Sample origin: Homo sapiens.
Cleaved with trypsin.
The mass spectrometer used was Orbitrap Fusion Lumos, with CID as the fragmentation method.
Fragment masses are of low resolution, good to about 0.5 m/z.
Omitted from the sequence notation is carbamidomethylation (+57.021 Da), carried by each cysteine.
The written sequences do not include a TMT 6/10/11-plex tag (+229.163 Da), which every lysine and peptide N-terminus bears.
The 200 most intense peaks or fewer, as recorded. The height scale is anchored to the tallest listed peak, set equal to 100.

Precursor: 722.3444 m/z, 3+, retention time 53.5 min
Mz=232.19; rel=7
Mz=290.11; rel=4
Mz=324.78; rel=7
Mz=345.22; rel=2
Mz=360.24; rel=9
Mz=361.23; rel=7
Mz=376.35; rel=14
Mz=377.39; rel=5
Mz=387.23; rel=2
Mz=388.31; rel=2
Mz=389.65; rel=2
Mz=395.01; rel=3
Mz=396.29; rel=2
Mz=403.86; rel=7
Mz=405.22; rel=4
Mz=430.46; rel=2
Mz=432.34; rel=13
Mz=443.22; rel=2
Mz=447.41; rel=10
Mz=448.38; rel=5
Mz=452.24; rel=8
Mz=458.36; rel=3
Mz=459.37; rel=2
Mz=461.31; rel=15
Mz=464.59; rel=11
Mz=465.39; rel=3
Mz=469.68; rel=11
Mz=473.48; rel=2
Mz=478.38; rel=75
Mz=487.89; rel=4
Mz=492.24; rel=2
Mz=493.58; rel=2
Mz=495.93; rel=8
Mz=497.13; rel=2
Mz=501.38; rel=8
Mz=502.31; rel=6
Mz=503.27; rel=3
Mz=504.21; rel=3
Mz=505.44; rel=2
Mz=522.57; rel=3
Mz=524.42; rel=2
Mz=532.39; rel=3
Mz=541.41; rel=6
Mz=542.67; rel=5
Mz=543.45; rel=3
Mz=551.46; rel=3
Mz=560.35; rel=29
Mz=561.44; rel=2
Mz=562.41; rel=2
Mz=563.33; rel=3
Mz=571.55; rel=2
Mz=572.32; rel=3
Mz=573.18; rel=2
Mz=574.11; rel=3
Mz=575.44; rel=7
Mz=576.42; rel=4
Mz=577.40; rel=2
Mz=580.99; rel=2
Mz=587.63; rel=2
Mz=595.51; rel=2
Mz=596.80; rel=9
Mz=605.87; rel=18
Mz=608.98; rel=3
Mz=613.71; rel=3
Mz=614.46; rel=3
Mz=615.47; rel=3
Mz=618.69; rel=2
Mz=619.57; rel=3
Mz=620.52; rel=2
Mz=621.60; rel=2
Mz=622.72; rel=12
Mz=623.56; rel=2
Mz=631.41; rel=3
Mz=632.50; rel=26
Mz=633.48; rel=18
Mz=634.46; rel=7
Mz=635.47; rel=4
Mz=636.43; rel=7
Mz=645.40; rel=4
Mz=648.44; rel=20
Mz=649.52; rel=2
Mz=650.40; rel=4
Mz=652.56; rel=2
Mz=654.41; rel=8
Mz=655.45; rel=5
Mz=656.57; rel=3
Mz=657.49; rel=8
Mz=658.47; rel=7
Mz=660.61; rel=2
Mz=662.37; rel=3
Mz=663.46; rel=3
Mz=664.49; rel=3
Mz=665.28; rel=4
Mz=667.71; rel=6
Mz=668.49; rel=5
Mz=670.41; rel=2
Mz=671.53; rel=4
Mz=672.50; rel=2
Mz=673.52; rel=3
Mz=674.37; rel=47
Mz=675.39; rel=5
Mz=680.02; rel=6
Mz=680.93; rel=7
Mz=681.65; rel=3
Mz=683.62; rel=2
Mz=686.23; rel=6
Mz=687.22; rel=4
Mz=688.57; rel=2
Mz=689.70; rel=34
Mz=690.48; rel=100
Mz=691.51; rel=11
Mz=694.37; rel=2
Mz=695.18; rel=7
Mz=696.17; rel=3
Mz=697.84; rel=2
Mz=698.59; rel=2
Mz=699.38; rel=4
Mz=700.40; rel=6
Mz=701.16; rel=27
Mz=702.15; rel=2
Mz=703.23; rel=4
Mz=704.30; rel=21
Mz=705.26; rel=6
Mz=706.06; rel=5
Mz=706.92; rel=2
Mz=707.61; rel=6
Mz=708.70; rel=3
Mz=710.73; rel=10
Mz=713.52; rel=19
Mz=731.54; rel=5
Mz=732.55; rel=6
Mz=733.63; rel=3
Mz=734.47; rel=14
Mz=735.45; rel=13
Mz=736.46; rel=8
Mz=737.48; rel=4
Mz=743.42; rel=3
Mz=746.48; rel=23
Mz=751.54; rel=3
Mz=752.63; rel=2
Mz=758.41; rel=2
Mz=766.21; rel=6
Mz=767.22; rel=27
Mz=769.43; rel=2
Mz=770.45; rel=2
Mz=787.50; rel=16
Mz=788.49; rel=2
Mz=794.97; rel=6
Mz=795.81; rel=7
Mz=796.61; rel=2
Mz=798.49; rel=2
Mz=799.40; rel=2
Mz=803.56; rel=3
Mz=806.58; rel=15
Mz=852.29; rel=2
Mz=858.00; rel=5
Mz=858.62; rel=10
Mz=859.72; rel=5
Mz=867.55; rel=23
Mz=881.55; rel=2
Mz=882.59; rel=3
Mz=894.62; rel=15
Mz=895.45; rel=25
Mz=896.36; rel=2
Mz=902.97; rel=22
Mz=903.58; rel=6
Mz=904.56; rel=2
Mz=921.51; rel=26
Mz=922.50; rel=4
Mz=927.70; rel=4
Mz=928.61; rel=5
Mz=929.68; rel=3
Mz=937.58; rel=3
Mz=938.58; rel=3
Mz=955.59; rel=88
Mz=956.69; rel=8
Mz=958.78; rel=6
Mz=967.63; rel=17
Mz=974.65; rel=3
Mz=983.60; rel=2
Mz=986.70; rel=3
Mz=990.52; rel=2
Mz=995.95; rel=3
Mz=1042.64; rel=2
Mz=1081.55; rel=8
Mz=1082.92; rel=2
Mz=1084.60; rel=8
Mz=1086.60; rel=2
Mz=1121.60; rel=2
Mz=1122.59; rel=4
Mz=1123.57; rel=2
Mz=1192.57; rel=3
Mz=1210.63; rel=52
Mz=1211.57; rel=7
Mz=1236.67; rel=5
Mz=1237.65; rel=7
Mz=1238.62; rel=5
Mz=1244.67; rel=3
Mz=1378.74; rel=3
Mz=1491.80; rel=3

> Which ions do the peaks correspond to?
y2 (232.19), y4 (432.34), y5 (560.35), y6 (674.37), y7 (787.50), y8 (858.62), y9 (955.59), y9 2+ (478.38), y10 (1084.60), y11 (1244.67), y11 2+ (622.72), b2 (388.31), b3 (501.38), b4 (648.44), b6 (806.58), b7 (921.51), b7 2+ (461.31), b8 (1081.55), b9 (1210.63), b9 2+ (605.87), b10 2+ (654.41), b11 (1378.74), b11 2+ (689.70), b12 (1491.80), b12 2+ (746.48), b14 2+ (867.55), b15 2+ (902.97), b16 2+ (967.63), b9-H2O 2+ (596.80), a2 or b5 2+ (360.24), y5 M+1 (561.44), b4 M+1 (649.52), y6 M+1 (675.39), y8 M+1 (859.72), b7 M+1 (922.50), y9 M+1 (956.69), b9 M+1 (1211.57)

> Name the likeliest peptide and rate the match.
ASIM[Oxidation]ASDCEPALNQAEGR (secure, 99%)

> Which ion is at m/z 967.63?
Assignment for m/z 967.63: b16 2+, i.e. the first 16 residues (ASIMASDCEPALNQAE), charge 2+.